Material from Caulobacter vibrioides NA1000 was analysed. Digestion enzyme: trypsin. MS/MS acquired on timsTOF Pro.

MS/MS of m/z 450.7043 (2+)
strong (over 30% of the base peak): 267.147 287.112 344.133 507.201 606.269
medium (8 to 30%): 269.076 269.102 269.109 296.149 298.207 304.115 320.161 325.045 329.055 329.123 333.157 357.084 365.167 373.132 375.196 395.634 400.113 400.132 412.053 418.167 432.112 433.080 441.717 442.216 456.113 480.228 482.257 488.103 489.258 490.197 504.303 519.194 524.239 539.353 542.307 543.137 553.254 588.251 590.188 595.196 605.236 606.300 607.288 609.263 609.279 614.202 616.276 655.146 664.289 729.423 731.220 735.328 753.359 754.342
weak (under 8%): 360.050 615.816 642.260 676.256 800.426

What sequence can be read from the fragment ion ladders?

Neutral precursor mass: 899.394 Da, from m/z 450.7043 at charge 2+.

Here is the y series, read from the C-terminus and starting from water plus a proton (19.018):
y2 287.112: +268.094 = a gap, perhaps H + M
y3 344.133: +57.021 = G
y4 507.201: +163.068 = Y
y5 606.269: +99.068 = V
Last y ion to MH+: 294.13 = perhaps F + F

Reading, N- to C-terminus: {294.13}VYG{268.094} (unresolved stretches are given as masses).

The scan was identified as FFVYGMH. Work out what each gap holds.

The gap of 294.13 is FF, calculated 294.137.
The gap of 268.094 is MH, calculated 268.099.
Its calculated mass is 899.400 Da, and the precursor gives 899.394.

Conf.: very likely, 95%
Fragment matches:
mz,ion
287.112,y2+
344.133,y3+
507.201,y4+
606.269,y5+
269.109,y2-H2O+
267.147,a2+
320.161,int. VYG